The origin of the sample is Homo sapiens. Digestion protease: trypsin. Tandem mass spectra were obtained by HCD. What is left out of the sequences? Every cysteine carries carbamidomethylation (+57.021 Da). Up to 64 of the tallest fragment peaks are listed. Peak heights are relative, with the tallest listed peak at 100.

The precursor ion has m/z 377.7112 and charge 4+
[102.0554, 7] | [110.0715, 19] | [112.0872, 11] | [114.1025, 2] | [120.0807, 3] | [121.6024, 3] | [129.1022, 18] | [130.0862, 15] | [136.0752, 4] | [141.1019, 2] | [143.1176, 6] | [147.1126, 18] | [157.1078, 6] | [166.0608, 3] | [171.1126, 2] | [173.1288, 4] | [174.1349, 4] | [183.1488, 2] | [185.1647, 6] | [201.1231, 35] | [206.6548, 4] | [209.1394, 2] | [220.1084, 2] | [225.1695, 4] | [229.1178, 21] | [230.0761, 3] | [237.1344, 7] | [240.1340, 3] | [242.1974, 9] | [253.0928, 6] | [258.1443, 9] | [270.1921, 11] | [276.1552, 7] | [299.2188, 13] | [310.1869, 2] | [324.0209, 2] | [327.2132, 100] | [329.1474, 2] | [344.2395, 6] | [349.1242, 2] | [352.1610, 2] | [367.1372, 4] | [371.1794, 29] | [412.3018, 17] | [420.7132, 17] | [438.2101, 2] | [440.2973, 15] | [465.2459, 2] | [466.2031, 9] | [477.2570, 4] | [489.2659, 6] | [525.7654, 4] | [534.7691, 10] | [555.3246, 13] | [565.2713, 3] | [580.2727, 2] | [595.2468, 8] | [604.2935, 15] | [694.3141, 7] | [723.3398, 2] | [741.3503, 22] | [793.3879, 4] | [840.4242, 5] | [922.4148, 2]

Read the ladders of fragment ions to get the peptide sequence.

Precursor m/z 377.7112 at 4+ works out to 1506.816 Da neutral mass.

From a start of water plus a proton (19.018), the y ions read from the C-terminal end:
y1 147.1126: +128.0948 = K
y2 276.1552: +129.0426 = E
y4 489.2659: +213.1107 = a gap that could be G + R, or N + V
y5 604.2935: +115.0276 = D
y6 741.3503: +137.0568 = H
y7 840.4242: +99.0739 = V
Delta (MH+ - last y): 667.40 = residues left unassigned

b series, N-terminal end first, starting from the mass of a proton (1.007):
b2 270.1921: +269.1848 = a gap that could be L/I + R
b3 327.2132: +57.0211 = G
b4 440.2973: +113.0841 = L/I
b5 555.3246: +115.0273 = D

Across the two ladders, b 555.3246 to the complement of y 840.4242: 113.08 = L/I

That gives [269.1848 Da]GLDLVHD[213.1107 Da]EK; these steps do not settle the rest. L is written for L/I.

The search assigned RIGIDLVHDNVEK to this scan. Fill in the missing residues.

The gap of 269.1848 is RI, calculated 269.185.
The gap of 213.1107 is NV, calculated 213.111.
Whole peptide: calculated 1506.815 Da, measured 1506.816.

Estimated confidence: 99%
Peak identities: 102.0554 is E immonium, 110.0715 is H immonium, 112.0872 is R-17 immonium, 129.1022 is y1-18, 130.0862 is y1-17, 143.1176 is internal-IG-28, 147.1126 is y1, 171.1126 is internal-IG, 201.1231 is internal-ID-28, 209.1394 is internal-VH-28, 229.1178 is internal-ID, 230.0761 is internal-DN, 237.1344 is internal-VH, 242.1974 is a2, 253.0928 is internal-HD, 258.1443 is y2-18, 270.1921 is b2, 276.1552 is y2, 299.2188 is a3, 310.1869 is b3-17, 327.2132 is b3, 329.1474 is internal-DNV, 352.1610 is internal-VHD, 367.1372 is internal-HDN, 371.1794 is y6^2+, 412.3018 is a4, 420.7132 is y7^2+, 440.2973 is b4, 465.2459 is internal-DLVH, 466.2031 is internal-VHDN, 477.2570 is y8^2+, 489.2659 is y4, 525.7654 is y9-18^2+, 534.7691 is y9^2+, 555.3246 is b5, 604.2935 is y5, 723.3398 is y6-18, 741.3503 is y6, 840.4242 is y7